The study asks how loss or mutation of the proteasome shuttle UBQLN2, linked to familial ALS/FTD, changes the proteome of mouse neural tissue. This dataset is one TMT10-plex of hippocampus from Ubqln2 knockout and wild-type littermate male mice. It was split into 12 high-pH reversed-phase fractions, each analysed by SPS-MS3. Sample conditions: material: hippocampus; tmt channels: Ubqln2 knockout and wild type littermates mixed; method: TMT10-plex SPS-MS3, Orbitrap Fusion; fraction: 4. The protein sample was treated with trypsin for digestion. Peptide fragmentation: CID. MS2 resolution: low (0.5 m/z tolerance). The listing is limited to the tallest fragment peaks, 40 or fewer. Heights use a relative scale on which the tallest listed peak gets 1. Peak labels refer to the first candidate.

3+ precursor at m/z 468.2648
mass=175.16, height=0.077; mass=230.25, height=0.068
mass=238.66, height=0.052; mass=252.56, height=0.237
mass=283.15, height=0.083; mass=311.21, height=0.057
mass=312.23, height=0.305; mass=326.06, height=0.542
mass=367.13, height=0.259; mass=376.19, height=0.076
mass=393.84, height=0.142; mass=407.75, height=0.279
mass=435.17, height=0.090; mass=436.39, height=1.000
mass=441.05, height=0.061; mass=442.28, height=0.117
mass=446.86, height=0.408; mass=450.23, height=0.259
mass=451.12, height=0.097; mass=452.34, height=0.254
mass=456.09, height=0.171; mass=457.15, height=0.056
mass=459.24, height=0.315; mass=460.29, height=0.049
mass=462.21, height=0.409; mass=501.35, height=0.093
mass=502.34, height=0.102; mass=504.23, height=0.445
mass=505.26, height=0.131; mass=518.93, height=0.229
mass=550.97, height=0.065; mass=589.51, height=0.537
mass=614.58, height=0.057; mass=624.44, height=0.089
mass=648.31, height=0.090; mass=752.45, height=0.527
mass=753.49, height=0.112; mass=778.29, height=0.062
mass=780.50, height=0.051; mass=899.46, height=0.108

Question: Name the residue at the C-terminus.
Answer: Arginine, written R.

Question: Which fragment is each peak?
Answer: b3++ (326.06), y5 (589.51), y6 (752.45), b2 (504.23), precursor-H2O+++ (462.21), b4++ (407.75), b1 (367.13), y7++ (450.23), b2++ (252.56), y8++ (518.93), b2 iso1 (505.26), b5-H2O++ (442.28), y6 iso1 (753.49), y7 (899.46), y4 (502.34), y1 (175.16)

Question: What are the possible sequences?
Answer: (tmt)-HHFYSTILR
Match probability: 0.99